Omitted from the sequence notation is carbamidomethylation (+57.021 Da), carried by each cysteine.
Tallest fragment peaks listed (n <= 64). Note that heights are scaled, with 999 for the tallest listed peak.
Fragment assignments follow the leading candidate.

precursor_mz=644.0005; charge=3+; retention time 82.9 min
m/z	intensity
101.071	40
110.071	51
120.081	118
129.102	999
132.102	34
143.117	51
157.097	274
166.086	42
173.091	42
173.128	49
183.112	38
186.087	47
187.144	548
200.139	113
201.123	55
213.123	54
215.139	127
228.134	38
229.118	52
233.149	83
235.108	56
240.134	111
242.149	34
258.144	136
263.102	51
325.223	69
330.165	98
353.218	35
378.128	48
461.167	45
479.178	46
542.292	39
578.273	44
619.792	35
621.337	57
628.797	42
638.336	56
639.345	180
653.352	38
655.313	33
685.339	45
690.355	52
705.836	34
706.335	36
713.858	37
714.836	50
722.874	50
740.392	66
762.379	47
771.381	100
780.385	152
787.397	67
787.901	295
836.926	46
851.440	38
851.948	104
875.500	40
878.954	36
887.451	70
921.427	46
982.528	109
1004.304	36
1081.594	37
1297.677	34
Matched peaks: 132.102 y1 | 233.149 y2 | 542.292 y5 | 639.345 y6 | 740.392 y7 | 982.528 y9 | 1081.594 y10 | 1297.677 y12 | 722.874 y13^2 | 780.385 y14^2 | 836.926 y15^2 | 887.451 y16^2 | 157.097 b2 | 258.144 b3 | 215.139 y2-H2O | 621.337 y6-H2O | 771.381 y14-H2O^2 | 240.134 b3-H2O | 353.218 b4-H2O | 129.102 a2 | 173.091 internal TA | 173.128 internal VT-CO | 183.112 internal VT-H2O | 201.123 internal VT | 229.118 internal ID | 235.108 internal DF-CO | 263.102 internal DF | 330.165 internal TID | 378.128 internal DFD | 479.178 internal DFDT | 110.071 Imm-H | 120.081 Imm-F
Matches:
* GVTIDFDTVNKTPHTATL (prob. 99%)
Formula: C85H136N22O29 | Mass error: -2.4 ppm | Backbone bonds with an ion: 12 of 17 | Species: Homo sapiens | Observed mass: 1928.980 Da

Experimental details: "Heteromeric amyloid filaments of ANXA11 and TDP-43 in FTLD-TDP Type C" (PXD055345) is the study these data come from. The sample is from Homo sapiens. Protein cleavage by chymotrypsin. Measured on Q Exactive Plus (HCD).